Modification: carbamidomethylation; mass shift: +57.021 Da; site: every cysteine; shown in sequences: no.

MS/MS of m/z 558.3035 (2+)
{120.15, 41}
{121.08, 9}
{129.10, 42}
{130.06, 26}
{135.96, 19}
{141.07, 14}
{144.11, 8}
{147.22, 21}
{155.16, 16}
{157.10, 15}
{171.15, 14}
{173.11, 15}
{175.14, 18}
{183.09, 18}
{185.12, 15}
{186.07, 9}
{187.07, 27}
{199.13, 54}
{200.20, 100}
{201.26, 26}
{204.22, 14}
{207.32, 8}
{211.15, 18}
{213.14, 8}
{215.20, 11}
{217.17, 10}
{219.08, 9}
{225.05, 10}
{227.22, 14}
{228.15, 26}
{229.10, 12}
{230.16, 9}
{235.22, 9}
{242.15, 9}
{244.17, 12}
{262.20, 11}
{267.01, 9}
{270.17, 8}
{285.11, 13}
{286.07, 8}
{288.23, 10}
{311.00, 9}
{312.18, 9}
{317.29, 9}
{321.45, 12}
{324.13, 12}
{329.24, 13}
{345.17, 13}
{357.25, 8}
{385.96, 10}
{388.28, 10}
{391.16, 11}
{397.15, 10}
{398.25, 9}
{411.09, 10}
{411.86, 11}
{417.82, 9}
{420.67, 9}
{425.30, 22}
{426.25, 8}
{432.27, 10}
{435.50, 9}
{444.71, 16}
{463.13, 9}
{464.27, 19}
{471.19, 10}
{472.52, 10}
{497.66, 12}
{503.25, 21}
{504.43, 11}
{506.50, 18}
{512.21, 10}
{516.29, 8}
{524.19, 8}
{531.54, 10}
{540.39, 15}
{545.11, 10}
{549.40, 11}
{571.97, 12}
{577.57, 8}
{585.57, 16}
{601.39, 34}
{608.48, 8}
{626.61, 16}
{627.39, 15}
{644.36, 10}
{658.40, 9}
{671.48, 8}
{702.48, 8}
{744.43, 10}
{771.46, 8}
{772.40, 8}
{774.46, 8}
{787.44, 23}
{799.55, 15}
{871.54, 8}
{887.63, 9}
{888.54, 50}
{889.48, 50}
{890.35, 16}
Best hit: NITWHFIGK, 99%
Molecular formula: C54H78N14O12; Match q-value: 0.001
Ion assignments: 200.20 -> a2+; 888.54 -> y7+; 129.10 -> y1-H2O+; 120.15 -> Imm-F; 601.39 -> y5+; 228.15 -> b2+; 787.44 -> y6+; 147.22 -> y1+; 464.27 -> y4+; 211.15 -> b2-NH3+; 204.22 -> y2+; 329.24 -> b3+; 549.40 -> p-H2O++; 317.29 -> y3+

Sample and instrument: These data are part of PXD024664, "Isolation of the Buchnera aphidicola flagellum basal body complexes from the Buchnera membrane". In terms of species, the sample is from Buchnera aphidicola str. APS (Acyrthosiphon pisum). Conditions of this sample: strain: APS (symbiont of Acyrthosiphon pisum); material: Buchnera cells isolated from pea aphids; host: Acyrthosiphon pisum line LSR1, 4th instar. Enzymatic digestion was performed using trypsin. Which instrument? Orbitrap Fusion. Fragments were measured at unit resolution, so match them within 0.5 m/z.